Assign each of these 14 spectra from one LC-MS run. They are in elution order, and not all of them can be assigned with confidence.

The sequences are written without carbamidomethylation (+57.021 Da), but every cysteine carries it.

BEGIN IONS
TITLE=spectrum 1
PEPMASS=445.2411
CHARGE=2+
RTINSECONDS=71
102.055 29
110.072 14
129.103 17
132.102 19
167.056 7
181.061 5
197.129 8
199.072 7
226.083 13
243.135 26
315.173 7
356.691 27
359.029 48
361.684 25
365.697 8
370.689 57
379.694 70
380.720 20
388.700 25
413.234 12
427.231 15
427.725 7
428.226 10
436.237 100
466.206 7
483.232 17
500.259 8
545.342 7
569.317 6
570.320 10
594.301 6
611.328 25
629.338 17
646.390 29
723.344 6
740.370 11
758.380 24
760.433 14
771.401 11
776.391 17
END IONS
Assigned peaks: 102.055: a1 | 132.102: y1 | 226.083: b2-H2O | 243.135: y2-H2O | 315.173: b5^2+ | 370.689: b6-H2O^2+ | 379.694: b6^2+ | 380.720: y6^2+ | 436.237: precursor-H2O^2+ | 483.232: b4-H2O | 545.342: y4 | 611.328: b5-H2O | 629.338: b5 | 646.390: y5 | 740.370: b6-H2O | 758.380: b6 | 760.433: y6
ID: ENTRKEL
Estimated confidence: firm
Monoisotopic mass: 888.4665 Da; Precursor error: +1.3 ppm; Intensity explained: 61%

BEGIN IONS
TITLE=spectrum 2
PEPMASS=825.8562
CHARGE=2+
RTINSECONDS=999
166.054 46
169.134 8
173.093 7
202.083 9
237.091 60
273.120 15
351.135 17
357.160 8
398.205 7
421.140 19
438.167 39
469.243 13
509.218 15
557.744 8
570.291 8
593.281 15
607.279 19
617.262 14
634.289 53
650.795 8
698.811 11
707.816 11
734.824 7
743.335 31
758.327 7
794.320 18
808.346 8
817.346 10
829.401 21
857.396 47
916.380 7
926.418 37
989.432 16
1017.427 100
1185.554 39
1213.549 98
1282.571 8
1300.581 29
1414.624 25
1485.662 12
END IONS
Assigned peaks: 166.054: y1 | 173.093: y2-CH4SO | 202.083: internal-SN | 237.091: y2 | 273.120: internal-SNA | 351.135: y3 | 357.160: internal-VCP | 398.205: internal-PVSN | 421.140: y4-NH3 | 438.167: y4 | 469.243: internal-PVSNA | 509.218: b8^2+ | 557.744: b9^2+ | 570.291: y6-CH4SO | 607.279: b10^2+ | 617.262: y6-NH3 | 634.289: y6 | 650.795: b11^2+ | 698.811: b12-H2O^2+ | 707.816: b12^2+ | 734.824: b13-NH3^2+ | 743.335: b13^2+ | 758.327: b6 | 794.320: y7 | 817.346: precursor-NH3^2+ | 829.401: a7 | 857.396: b7 | 989.432: a8 | 1017.427: b8 | 1185.554: a10 | 1213.549: b10 | 1282.571: b11-H2O | 1300.581: b11 | 1414.624: b12 | 1485.662: b13
ID: TPENRCVCPVSNAM(ox)
Estimated confidence: firm
Monoisotopic mass: 1649.6960 Da; Precursor error: +1.1 ppm; Intensity explained: 92%

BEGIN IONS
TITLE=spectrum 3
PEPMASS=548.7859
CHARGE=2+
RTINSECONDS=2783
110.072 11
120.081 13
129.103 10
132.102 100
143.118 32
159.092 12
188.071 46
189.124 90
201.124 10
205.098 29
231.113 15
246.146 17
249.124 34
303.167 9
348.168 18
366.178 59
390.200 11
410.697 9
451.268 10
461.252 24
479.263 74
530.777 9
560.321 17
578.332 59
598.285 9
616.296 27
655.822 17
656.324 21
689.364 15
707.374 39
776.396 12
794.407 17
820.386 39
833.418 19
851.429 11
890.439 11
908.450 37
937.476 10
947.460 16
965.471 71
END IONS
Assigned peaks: 110.072: immonium H | 132.102: y1 | 201.124: b2 | 246.146: y2 | 303.167: y3 | 348.168: internal-HVE-H2O | 366.178: internal-HVE | 451.268: b4 | 479.263: internal-IHVE | 776.396: b7-H2O | 794.407: b7 | 833.418: b8-H2O | 851.429: b8 | 937.476: a9 | 947.460: b9-H2O | 965.471: b9
ID: VTIHVEDGNL
Estimated confidence: good
Monoisotopic mass: 1095.5560 Da; Precursor error: +1.1 ppm; Intensity explained: 43%

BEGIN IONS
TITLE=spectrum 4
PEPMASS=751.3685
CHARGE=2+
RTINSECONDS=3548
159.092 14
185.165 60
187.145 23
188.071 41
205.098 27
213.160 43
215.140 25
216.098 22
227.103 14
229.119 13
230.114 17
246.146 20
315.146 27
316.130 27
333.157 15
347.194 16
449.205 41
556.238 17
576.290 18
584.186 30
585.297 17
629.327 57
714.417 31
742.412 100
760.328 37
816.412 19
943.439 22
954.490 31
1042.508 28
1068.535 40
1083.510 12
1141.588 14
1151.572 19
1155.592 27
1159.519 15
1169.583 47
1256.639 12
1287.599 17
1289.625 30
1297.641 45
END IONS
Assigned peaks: 159.092: immonium W | 187.145: a2 | 205.098: y1 | 215.140: b2 | 216.098: internal-NT | 230.114: internal-TQ | 315.146: y2-H2O | 316.130: y2-NH3 | 333.157: y2 | 556.238: internal-PN(deam)NTQ | 576.290: b10-H2O^2+ | 585.297: b10^2+ | 629.327: b5 | 714.417: a6 | 742.412: b6 | 760.328: y6 | 954.490: b8 | 1068.535: b9 | 1141.588: a10 | 1151.572: b10-H2O | 1169.583: b10 | 1287.599: y10 | 1297.641: b11
ID: ITEERIPN(deam)NTQW
Estimated confidence: good
Monoisotopic mass: 1500.7209 Da; Precursor error: +1.0 ppm; Intensity explained: 61%

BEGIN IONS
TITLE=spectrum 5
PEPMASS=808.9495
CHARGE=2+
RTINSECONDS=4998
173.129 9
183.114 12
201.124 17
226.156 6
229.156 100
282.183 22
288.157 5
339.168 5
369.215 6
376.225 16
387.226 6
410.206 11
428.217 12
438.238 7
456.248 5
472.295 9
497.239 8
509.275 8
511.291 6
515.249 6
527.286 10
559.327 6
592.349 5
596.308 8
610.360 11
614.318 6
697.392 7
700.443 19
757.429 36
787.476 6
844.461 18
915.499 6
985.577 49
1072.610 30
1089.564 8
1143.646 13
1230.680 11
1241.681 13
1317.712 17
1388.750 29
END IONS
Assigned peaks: 173.129: a2 | 183.114: b2-H2O | 201.124: b2 | 226.156: internal-PK | 229.156: y2 | 282.183: b3-H2O | 288.157: internal-TVS | 369.215: b4-H2O | 376.225: y3 | 387.226: b4 | 456.248: b5-H2O | 472.295: internal-PKVF | 511.291: internal-PTSPK | 527.286: b6-H2O | 610.360: internal-PTSPKV | 614.318: b7-H2O | 700.443: y6 | 787.476: y7 | 985.577: y9 | 1072.610: y10 | 1143.646: y11 | 1230.680: y12 | 1241.681: b13 | 1317.712: y13 | 1388.750: b14
ID: VTVSSASPTSPKVFPL
Estimated confidence: firm
Monoisotopic mass: 1615.8821 Da; Precursor error: +1.4 ppm; Intensity explained: 74%

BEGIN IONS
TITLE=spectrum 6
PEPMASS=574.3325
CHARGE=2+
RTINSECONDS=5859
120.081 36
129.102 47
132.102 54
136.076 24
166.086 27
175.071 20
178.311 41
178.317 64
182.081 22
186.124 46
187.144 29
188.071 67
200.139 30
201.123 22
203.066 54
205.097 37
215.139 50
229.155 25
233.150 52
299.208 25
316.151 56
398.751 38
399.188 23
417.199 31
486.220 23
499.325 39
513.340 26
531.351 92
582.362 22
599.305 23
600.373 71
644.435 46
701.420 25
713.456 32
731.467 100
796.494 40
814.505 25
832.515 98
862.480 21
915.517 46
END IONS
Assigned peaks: 132.102: y1 | 175.071: a2 | 186.124: internal-GK | 201.123: internal-SL | 203.066: b2 | 215.139: y2-H2O | 233.150: y2 | 299.208: internal-LGK | 316.151: b3 | 399.188: b4-H2O | 417.199: b4 | 486.220: b5-H2O | 513.340: y5-H2O | 531.351: y5 | 599.305: b6-H2O | 644.435: y6 | 713.456: y7-H2O | 731.467: y7 | 814.505: y8-H2O | 832.515: y8 | 915.517: b9
ID: SN(deam)LTSLGKLTL
Estimated confidence: firm
Monoisotopic mass: 1146.6496 Da; Precursor error: +0.7 ppm; Intensity explained: 57%

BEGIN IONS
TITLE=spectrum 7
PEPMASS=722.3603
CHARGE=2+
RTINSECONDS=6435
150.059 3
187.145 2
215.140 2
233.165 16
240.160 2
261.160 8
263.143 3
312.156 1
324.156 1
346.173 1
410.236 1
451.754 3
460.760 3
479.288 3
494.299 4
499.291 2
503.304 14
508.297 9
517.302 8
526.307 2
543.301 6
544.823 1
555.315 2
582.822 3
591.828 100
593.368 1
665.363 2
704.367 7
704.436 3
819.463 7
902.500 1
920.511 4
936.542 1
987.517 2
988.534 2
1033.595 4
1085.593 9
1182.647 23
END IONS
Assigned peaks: 324.156: y3 | 987.517: y9
ID: VDNQPPEILNTGF
Estimated confidence: speculative

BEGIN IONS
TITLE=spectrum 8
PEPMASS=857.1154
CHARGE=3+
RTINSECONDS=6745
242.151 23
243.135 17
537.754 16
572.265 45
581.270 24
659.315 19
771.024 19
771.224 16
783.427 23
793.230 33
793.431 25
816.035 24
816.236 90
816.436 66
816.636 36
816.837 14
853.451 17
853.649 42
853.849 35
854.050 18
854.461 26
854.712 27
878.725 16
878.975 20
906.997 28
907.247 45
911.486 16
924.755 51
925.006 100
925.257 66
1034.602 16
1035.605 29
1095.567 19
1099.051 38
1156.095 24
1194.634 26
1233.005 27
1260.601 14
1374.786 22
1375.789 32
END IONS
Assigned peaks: 242.151: y2-H2O | 243.135: y2-NH3 | 537.754: b9^2+ | 572.265: b10-H2O^2+ | 581.270: b10^2+ | 659.315: b12^2+ | 854.461: y16-H2O^2+ | 1099.051: b20^2+ | 1260.601: b11
ID: HIN(deam)HNNLTESVGPLPKSLEDLQL
Estimated confidence: speculative
Alternatives: HINHN(deam)NLTESVGPLPKSLEDLQL - speculative; HINHNN(deam)LTESVGPLPKSLEDLQL - speculative

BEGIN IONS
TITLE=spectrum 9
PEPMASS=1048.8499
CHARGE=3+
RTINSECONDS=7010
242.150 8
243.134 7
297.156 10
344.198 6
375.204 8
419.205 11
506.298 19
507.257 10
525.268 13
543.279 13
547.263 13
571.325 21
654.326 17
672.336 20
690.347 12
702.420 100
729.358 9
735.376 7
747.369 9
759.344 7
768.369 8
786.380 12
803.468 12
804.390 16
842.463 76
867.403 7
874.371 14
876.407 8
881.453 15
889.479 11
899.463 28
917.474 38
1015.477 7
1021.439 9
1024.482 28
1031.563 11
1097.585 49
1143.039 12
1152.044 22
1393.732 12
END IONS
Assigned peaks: 242.150: y2-H2O | 243.134: y2-NH3 | 297.156: internal-PAQ | 419.205: b3 | 547.263: b4 | 759.344: b6 | 842.463: y8 | 867.403: b15-H2O^2+ | 874.371: b7 | 876.407: b15^2+ | 1015.477: b18-H2O^2+ | 1021.439: b8 | 1024.482: b18^2+ | 1097.585: y11 | 1143.039: b21-H2O^2+ | 1152.044: b21^2+ | 1393.732: y14
ID: RFDQPDDFKGVN(deam)VTMPAQPGTPPLSSTQL
Estimated confidence: fair

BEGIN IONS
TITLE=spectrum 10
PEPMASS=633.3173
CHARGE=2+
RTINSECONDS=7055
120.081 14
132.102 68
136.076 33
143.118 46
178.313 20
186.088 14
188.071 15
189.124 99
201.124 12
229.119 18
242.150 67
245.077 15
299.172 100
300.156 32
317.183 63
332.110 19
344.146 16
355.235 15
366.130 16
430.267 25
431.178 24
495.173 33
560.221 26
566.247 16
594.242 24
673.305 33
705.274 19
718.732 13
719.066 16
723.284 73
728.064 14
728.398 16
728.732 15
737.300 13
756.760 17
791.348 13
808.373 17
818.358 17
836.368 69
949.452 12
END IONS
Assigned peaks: 132.102: y1 | 136.076: immonium Y | 186.088: internal-QG | 189.124: y2 | 201.124: internal-EV-CO | 229.119: internal-EV | 242.150: internal-IQ | 245.077: internal-DE | 299.172: y3-H2O | 300.156: y3-NH3 | 317.183: y3 | 332.110: internal-SDE | 344.146: internal-DEV | 355.235: internal-IIQ | 366.130: b3 | 430.267: y4 | 431.178: internal-SDEV | 495.173: b4 | 566.247: a5 | 594.242: b5 | 705.274: b6-H2O | 723.284: b6 | 808.373: a7 | 818.358: b7-H2O | 836.368: b7 | 949.452: b8
ID: YSDEVEIIQGL
Estimated confidence: firm
Monoisotopic mass: 1264.6187 Da; Precursor error: +1.1 ppm; Intensity explained: 77%

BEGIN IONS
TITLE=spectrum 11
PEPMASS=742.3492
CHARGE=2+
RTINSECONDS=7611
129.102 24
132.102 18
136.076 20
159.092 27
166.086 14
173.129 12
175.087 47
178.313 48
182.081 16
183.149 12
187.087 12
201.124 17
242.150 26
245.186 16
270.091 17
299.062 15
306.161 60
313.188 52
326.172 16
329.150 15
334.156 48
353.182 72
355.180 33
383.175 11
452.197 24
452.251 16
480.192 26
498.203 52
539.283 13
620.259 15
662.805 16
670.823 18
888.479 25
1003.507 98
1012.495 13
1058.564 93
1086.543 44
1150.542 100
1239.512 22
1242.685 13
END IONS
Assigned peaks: 132.102: y1 | 159.092: immonium W | 245.186: y2 | 306.161: a2 | 334.156: b2 | 620.259: b10^2+ | 888.479: y8 | 1003.507: y9 | 1086.543: y10-CH4SO | 1150.542: y10 | 1239.512: b10
ID: FWM(ox)N(deam)GDRIDSLL
Estimated confidence: good
Monoisotopic mass: 1482.6813 Da; Precursor error: +1.7 ppm; Intensity explained: 38%

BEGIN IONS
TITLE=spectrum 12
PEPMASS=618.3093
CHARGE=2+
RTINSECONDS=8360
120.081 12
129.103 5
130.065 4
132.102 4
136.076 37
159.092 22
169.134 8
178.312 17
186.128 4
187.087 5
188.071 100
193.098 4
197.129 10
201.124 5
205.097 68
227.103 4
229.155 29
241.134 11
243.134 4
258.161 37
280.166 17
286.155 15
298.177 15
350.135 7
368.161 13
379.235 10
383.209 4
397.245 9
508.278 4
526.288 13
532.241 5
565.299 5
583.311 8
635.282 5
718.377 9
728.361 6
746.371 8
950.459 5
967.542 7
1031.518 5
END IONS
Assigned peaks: 136.076: immonium Y | 159.092: immonium W | 187.087: y1-H2O | 205.097: y1 | 258.161: a2 | 280.166: internal-PVT-H2O | 286.155: b2 | 298.177: internal-PVT | 350.135: internal-EGY | 368.161: y2 | 383.209: b3 | 397.245: internal-VPVT | 526.288: internal-PVTVE | 583.311: internal-PVTVEG | 635.282: y5-H2O | 950.459: y8 | 1031.518: b9
ID: WVPVTVEGYW
Estimated confidence: fair

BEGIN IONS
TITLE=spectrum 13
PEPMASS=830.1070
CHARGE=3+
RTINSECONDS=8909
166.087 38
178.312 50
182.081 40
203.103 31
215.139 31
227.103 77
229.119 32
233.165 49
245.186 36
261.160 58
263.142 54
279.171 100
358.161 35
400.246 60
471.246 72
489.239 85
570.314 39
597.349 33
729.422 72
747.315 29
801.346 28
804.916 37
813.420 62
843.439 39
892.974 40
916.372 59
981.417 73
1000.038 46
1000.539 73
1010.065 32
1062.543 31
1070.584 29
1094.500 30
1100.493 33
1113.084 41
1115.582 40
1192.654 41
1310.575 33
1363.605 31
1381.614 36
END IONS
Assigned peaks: 233.165: a2 | 261.160: b2 | 263.142: y2 | 358.161: internal-EEV | 471.246: internal-IEEV | 489.239: y4 | 843.439: b14^2+ | 892.974: b15^2+ | 1000.038: b17^2+ | 1000.539: b17^2+ 13C | 1113.084: b19^2+
ID: FILPNQGKMREIEEVLTPEML isolated at M+1
Estimated confidence: good
Monoisotopic mass: 2486.2913 Da; Intensity explained: 32%

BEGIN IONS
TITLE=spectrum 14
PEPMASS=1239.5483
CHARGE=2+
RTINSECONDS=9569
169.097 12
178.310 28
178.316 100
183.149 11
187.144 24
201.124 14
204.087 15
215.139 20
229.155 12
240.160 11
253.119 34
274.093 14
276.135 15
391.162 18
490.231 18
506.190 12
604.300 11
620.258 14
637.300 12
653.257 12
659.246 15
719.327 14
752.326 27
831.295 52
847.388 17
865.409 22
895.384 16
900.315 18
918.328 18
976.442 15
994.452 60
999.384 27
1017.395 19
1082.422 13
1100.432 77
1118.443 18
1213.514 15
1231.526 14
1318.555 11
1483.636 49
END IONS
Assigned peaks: 253.119: y2 | 391.162: internal-FQD | 490.231: b4 | 506.190: internal-QDFD | 637.300: b5 | 659.246: internal-PSQDCA | 752.326: b6 | 865.409: b7 | 976.442: b8-H2O | 994.452: b8 | 1483.636: y14
ID: VFQDFDLEPSQDCAGDSVTISF isolated at M+1
Estimated confidence: good
Monoisotopic mass: 2476.0740 Da; Intensity explained: 30%

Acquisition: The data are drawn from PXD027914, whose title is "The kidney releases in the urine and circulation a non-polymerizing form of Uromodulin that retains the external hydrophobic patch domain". Sampled organism(s): Homo sapiens. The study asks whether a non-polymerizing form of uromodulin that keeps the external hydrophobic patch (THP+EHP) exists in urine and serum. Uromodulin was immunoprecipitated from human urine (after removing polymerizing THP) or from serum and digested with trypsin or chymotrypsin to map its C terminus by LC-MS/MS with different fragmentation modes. Sample conditions: method: Orbitrap Fusion Lumos, chymotrypsin digest, EThcD. Proteolysis was carried out with chymotrypsin. Fragmentation | HCD.